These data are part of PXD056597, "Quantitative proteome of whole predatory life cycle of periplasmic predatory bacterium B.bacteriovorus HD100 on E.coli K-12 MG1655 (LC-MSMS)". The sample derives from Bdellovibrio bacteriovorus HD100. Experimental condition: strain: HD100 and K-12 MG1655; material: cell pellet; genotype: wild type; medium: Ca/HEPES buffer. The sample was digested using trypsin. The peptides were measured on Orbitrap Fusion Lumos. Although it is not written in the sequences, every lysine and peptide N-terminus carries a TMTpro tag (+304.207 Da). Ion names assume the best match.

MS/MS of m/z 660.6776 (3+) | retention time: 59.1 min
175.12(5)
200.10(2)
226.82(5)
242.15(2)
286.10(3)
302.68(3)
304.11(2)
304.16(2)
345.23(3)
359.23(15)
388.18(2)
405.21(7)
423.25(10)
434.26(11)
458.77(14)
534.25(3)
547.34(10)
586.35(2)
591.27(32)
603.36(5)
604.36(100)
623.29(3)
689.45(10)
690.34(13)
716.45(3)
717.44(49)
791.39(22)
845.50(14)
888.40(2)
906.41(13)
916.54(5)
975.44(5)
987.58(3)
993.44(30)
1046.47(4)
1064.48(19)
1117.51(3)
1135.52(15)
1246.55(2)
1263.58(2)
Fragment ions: 175.12 = y1 +R, 304.16 = y2 +E, 405.21 = y3 +T, 534.25 = y4 +E, 591.27 = y5 +G, 690.34 = y6 +V, 791.39 = y7 +T, 906.41 = y8 +D, 993.44 = y9 +S, 1064.48 = y10 +A, 1135.52 = y11 +A, 1263.58 = y12 +Q, 434.26 = b1 +E, 547.34 = b2 +L, 604.36 = b3 +G, 717.44 = b4 +I, 845.50 = b5 +Q, 916.54 = b6 +A, 987.58 = b7 +A, 388.18 = y3-NH3, 888.40 = y8-H2O, 975.44 = y9-H2O, 1046.47 = y10-H2O, 1117.51 = y11-H2O, 1246.55 = y12-NH3, 623.29 = y12-H2O²⁺, 586.35 = b3-H2O, 689.45 = a4, 200.10 = int. QA, 242.15 = int. IQ, 286.10 = int. SDT-H2O, 304.11 = int. SDT
Assignment: ELGIQAASDTVGETER (99%)
Formula: C76[13C]7H139N21[15N]2O32
Theoretical neutral mass: 1979.0132 Da
Precursor error: -1.1 ppm
Explained intensity: 87%
Bond coverage: 15 of 15
Observed mass: 1979.011 Da